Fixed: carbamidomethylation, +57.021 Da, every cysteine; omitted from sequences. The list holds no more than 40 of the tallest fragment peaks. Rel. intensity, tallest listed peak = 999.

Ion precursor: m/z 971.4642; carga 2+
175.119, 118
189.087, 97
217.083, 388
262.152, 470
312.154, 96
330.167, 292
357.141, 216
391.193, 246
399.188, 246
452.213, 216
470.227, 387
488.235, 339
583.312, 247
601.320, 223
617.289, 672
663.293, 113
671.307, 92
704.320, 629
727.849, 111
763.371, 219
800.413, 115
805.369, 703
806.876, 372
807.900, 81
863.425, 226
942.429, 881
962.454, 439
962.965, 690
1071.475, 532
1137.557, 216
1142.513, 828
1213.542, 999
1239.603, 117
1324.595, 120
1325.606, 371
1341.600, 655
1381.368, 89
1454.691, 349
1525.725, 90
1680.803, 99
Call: SELSALQAAEHTSPEESR
Chance of being right: 99%
Modifications: none; Molecular formula: C79H128N24O33; Bond coverage: 15 of 17; Source protein: BEN domain-containing protein 7 (BEND7, Q8N7W2); Residues: 248-265; Protein's organism: Homo sapiens; Neutral mass: 1940.914 Da; Residues whose order the peaks leave open: S1-E2, P14-E15
Fragment ions:
ion	m/z
y1	175.119
a2	189.087
b2	217.083
y2	262.152
b3-H2O	312.154
b3	330.167
y3	391.193
b4-H2O	399.188
b5-H2O	470.227
b5	488.235
b6-H2O	583.312
b6	601.320
y5	617.289
y12²⁺	671.307
y6	704.320
y13²⁺	727.849
y14²⁺	763.371
b8	800.413
y7	805.369
y15²⁺	806.876
y16²⁺	863.425
y8	942.429
prec-H2O²⁺	962.454
y9	1071.475
b11	1137.557
y10	1142.513
y11	1213.542
y12	1341.600
y13	1454.691
y14	1525.725

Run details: Organism of origin: Homo sapiens. Fragmentation: HCD.